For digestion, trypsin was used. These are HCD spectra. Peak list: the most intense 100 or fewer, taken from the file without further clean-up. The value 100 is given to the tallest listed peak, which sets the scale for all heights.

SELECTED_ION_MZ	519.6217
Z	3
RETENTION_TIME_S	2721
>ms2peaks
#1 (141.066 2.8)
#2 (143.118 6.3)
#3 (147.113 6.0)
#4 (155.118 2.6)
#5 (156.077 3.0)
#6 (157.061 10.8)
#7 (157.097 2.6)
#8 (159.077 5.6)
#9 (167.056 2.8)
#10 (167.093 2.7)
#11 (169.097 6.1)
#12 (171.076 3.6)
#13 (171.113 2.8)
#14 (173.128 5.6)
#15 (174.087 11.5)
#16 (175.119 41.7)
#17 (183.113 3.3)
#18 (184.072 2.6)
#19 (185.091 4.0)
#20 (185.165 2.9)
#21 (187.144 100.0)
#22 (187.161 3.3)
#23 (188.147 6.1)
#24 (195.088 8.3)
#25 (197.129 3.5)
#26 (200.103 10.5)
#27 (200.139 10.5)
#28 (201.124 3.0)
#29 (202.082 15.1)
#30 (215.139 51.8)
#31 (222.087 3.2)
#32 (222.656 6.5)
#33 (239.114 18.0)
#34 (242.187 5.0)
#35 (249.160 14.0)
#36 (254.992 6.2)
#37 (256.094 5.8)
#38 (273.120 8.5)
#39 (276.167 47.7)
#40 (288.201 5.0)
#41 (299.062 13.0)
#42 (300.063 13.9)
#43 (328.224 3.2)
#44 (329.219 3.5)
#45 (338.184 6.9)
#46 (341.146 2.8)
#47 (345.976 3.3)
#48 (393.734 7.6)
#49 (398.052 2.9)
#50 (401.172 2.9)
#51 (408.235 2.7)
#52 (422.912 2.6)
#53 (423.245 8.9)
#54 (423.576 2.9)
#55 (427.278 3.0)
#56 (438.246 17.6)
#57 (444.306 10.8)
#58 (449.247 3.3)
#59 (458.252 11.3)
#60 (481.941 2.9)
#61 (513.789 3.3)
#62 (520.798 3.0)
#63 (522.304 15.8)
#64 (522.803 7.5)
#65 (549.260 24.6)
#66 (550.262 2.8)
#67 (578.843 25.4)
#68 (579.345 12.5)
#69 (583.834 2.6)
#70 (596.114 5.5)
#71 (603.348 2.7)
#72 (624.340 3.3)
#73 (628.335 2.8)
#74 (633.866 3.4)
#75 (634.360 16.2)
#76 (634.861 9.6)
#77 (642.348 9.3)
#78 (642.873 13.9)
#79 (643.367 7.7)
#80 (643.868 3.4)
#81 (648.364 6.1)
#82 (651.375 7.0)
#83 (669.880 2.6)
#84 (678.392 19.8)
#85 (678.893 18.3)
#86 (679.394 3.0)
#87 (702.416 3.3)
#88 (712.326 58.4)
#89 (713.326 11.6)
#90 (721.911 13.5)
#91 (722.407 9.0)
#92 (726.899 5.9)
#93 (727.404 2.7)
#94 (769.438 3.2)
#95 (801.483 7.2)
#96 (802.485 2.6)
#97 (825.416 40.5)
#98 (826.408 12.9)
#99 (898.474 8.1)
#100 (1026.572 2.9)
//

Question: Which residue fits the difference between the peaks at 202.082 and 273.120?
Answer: Difference 71.038, in line with alanine (A) (residue mass 71.037).

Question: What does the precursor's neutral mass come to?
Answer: By the relation M = (m/z − 1.00728) × 3, M is 1555.843 Da.

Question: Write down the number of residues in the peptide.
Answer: Number of residues: 13.

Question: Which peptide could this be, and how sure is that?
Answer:
1. NSAQLKENLDRLR, probability 99%

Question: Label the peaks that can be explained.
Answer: 175.119 y1, 288.201 y2, 444.306 y3, 222.656 y3²⁺, 393.734 y6²⁺, 458.252 y7²⁺, 522.304 y8²⁺, 578.843 y9²⁺, 642.873 y10²⁺, 678.392 y11²⁺, 721.911 y12²⁺, 202.082 b2, 273.120 b3, 427.278 y3-NH3, 769.438 y6-NH3, 898.474 y7-NH3, 449.247 y7-H2O²⁺, 1026.572 y8-NH3, 513.789 y8-NH3²⁺, 633.866 y10-H2O²⁺, 634.360 y10-NH3²⁺, 669.880 y11-NH3²⁺, 184.072 b2-H2O, 256.094 b3-NH3, 624.340 b6-H2O, 174.087 a2, 522.803 y8²⁺ 13C, 579.345 y9²⁺ 13C, 634.861 y10-NH3²⁺ 13C, 678.893 y11²⁺ 13C, 679.394 y11²⁺ 13C2, 722.407 y12²⁺ 13C

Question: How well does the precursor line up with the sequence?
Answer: From the calculated m/z, 519.6216, an error of +0.1 ppm follows.

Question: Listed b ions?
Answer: b2 and b3.